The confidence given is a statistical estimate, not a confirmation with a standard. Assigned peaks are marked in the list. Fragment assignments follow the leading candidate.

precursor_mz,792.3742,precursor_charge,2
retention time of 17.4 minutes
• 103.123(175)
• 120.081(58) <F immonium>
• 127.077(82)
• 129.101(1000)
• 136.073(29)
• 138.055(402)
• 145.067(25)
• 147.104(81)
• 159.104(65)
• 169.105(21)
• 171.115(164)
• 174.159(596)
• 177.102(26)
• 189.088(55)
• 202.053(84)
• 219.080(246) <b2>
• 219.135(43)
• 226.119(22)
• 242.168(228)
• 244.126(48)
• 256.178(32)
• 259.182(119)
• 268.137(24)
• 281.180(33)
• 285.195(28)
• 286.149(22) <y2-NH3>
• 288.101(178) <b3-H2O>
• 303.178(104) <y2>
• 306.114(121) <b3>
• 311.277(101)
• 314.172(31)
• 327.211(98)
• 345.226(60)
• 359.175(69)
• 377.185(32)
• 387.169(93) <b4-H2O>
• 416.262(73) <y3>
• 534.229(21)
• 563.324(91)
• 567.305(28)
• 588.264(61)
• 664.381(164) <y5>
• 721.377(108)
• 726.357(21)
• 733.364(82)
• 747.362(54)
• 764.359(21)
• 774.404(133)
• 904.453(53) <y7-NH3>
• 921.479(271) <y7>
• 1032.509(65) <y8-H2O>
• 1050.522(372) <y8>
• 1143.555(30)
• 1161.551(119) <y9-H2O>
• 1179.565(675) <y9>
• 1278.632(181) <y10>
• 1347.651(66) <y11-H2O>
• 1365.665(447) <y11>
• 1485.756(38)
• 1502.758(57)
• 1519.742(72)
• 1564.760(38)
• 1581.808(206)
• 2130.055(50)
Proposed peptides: {"AM(ox)SVEEQETFIQR": 0.99}
Modifications: oxidation on M2
Chemical formula: C66H106N18O25S
Matched intensity: 40%
Stretches of unproven order: A1-M2, Q7-E8, T9-F10, Q12-R13

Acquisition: Protease for the digest: trypsin.